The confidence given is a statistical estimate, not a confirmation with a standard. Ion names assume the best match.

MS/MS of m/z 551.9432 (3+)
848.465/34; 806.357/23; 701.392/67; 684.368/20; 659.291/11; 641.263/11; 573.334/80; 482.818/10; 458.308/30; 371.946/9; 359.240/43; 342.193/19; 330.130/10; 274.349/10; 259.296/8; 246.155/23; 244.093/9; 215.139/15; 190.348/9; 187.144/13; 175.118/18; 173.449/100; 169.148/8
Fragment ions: 175.12 -> y1 +R, 246.16 -> y2 +A, 359.24 -> y3 +L, 458.31 -> y4 +V, 573.33 -> y5 +D, 701.39 -> y6 +Q, 848.47 -> y7 +F, 215.14 -> b2 +IT, 659.29 -> b6, 806.36 -> b7 +F, 684.37 -> y6-NH3, 342.19 -> y6-H2O²⁺, 187.14 -> a2, 244.09 -> internal QD, 330.13 -> internal AEE
First choice: ITDAEEFFQDVLAR
Match probability: 99%
PTMs: none; Chemical formula: C74H112N18O25; Error: +1.9 ppm; Protein's organism: Enterocloster hominis

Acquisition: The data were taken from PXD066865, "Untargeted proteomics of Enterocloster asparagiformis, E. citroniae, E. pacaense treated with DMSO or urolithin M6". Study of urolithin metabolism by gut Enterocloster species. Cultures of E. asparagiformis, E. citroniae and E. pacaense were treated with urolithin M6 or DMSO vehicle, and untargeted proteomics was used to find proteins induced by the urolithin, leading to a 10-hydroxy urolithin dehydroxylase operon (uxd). Sample details: material: cell lysate; treatment: vehicle (DMSO); time: 4 h. The proteins underwent trypsin digestion. MS instrument: Orbitrap Fusion.